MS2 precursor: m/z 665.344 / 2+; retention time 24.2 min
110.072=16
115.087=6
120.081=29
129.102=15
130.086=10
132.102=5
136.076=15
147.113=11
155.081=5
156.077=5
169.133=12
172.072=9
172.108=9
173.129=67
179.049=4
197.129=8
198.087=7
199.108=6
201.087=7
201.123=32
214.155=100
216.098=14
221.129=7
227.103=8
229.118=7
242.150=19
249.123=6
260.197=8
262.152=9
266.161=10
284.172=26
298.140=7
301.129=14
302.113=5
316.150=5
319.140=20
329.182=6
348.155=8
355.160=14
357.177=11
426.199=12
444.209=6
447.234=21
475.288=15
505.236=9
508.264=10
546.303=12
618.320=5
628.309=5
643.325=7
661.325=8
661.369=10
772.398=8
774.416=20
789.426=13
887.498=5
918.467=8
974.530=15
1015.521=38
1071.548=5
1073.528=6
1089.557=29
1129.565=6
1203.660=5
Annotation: y1-H2O 129.102, y1-NH3 130.086, y1 147.113, a2 173.129, b2 201.123, y2 260.197, b3-NH3 298.140, internal SQL 329.182, internal PEQ 355.160, y4 475.288, y8++ 508.264, y5 661.369, y6-NH3 772.398, y6 789.426, y7 918.467, y8 1015.521, y9 1129.565
Top candidate: SLNPEQWSQLK
Probability correct: 99%
Elemental formula: C59H92N16O19
Calculated monoisotopic mass: 1328.6725 Da
Bond coverage: 8 of 10
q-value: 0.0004
Protein match: Activated RNA polymerase II transcriptional coactivator p15 (SUB1, P53999)
Residues: 104-114
Order not fixed by the main ion series: S1-L2, S8-Q9

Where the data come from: Derived from Homo sapiens. Digested with trypsin. Tandem mass spectra were obtained on Q Exactive HF.